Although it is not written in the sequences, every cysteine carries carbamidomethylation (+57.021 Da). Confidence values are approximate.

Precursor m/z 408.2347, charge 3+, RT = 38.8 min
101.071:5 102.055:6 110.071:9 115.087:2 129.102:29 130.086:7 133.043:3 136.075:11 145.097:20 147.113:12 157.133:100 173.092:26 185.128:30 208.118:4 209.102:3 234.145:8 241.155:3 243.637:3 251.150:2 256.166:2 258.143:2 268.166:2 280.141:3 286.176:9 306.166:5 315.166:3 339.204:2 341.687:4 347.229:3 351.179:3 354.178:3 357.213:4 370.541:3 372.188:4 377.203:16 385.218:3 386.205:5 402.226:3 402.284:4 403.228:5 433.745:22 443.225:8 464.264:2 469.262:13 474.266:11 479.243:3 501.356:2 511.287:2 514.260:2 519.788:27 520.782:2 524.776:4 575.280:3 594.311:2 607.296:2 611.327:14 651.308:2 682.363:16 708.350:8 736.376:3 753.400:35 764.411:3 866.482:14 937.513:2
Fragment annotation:
m/z 147.113: y1 +K
m/z 402.284: y3 +VR
m/z 370.541: y10+++
m/z 251.150: b2 +LH
m/z 651.308: b6
m/z 129.102: y1-H2O
m/z 130.086: y1-NH3
m/z 102.055: Imm-E
m/z 110.071: Imm-H
Best match: LHVDEGAVVRK
Confidence: 90%
PTMs: none
Chemical formula: C53H91N17O16
Monoisotopic mass: 1221.6830 Da
Explained intensity: 13%
Bonds covered: 5 of 10
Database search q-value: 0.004
Order taken from the database: V3-G6, A7-V8, V9-R10

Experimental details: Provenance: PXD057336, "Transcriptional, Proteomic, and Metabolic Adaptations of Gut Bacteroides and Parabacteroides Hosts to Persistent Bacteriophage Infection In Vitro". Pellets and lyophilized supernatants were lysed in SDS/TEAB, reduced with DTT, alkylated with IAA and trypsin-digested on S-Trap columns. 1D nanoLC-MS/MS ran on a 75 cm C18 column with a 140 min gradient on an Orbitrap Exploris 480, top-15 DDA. The enzyme used for digestion was trypsin. Mass spectrometer: Orbitrap Exploris 480. Fragmentation method: HCD.